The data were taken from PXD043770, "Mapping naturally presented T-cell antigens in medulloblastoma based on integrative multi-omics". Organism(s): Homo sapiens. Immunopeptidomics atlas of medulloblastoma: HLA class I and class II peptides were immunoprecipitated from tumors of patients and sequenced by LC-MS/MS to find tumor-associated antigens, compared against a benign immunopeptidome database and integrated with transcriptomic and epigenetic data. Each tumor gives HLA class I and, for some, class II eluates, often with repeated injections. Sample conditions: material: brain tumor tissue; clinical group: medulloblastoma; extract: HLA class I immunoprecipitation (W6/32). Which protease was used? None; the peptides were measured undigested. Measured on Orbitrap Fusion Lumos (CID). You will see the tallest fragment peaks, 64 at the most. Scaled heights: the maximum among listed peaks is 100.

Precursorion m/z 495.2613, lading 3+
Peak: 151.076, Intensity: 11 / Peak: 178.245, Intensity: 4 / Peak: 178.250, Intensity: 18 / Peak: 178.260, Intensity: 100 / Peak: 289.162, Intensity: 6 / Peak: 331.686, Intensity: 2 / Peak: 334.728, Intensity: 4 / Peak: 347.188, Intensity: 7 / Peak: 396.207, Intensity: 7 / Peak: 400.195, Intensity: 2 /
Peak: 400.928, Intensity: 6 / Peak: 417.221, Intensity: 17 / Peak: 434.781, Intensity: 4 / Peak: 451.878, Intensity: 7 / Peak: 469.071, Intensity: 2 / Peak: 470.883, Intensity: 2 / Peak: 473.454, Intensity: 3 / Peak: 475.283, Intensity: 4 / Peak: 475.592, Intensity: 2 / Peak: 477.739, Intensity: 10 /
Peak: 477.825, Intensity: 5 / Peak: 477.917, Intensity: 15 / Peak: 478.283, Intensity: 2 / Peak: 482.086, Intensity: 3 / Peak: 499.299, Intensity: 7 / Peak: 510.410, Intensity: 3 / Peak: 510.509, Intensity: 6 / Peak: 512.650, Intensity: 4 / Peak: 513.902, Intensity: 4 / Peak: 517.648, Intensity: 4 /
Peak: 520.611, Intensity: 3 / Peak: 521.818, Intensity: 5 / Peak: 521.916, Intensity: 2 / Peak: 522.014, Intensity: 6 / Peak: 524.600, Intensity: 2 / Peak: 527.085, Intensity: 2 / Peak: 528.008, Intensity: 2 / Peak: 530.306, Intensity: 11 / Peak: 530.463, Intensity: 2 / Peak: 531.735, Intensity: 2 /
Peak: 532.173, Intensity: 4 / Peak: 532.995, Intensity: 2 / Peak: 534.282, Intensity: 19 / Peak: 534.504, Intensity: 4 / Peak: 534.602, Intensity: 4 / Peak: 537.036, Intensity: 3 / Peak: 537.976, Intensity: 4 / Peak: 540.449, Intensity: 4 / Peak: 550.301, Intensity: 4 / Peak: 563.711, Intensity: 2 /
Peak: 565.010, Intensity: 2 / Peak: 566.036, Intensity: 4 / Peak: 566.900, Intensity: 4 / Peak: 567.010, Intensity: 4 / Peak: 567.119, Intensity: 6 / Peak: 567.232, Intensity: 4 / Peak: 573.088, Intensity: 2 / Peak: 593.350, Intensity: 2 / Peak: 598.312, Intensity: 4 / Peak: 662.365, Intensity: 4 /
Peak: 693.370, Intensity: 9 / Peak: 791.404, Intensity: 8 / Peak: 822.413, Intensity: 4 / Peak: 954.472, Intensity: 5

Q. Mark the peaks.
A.
289.162 y2
417.221 y3
530.306 y4
693.370 y5
347.188 y5++
822.413 y6
499.299 b4
662.365 b5
331.686 b5++
791.404 b6
396.207 b6++
954.472 b7
477.739 b7++
534.282 b8++
598.312 b9++
400.195 y3-NH3

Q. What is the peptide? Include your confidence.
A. RTQLYEYLQNR
ID confidence: very strong, 99%

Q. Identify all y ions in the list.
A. y2, y3, y4, y5 and y6.

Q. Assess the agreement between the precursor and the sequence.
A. Compared with the calculated m/z (495.2599), the error amounts to +2.8 ppm.

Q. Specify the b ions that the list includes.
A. b4, b5, b6, b7, b8 and b9.